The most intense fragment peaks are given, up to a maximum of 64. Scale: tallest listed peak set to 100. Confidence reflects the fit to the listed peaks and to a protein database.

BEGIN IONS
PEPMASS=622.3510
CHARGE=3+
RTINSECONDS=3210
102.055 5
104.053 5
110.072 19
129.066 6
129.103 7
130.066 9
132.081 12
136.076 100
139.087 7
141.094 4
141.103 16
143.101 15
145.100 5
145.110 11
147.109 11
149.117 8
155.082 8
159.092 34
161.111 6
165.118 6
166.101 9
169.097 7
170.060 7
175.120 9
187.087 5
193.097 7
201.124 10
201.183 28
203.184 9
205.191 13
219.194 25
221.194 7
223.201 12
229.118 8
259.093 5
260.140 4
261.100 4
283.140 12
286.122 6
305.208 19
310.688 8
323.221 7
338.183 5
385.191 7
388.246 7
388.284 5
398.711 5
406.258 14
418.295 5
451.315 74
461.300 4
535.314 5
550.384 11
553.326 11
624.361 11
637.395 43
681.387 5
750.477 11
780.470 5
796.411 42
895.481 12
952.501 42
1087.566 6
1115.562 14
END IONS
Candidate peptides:
* (itraq8)-TFAGDVGYLWK(itraq8) [0.99]
Modified residues: an iTRAQ 8-plex tag on the N-terminus and an iTRAQ 8-plex tag on K11
Molecular formula: C75[13C]14H133N19[15N]2O22
Calculated mass: 1864.0344 Da
Explained intensity: 51%
Cleavages seen: 10 of 10
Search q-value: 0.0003
Fragment assignments:
129.066,AG internal
136.076,Y immonium
159.092,W immonium
310.688,y2-NH3(2+)
406.258,b1
451.315,y1
535.314,y6(2+)
553.326,b2
624.361,b3
637.395,y2
681.387,b4
750.477,y3
796.411,b5
895.481,b6
952.501,b7
1087.566,a8
1115.562,b8

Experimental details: Enzyme used for proteolysis: trypsin. For these measurements the instrument was Q Exactive.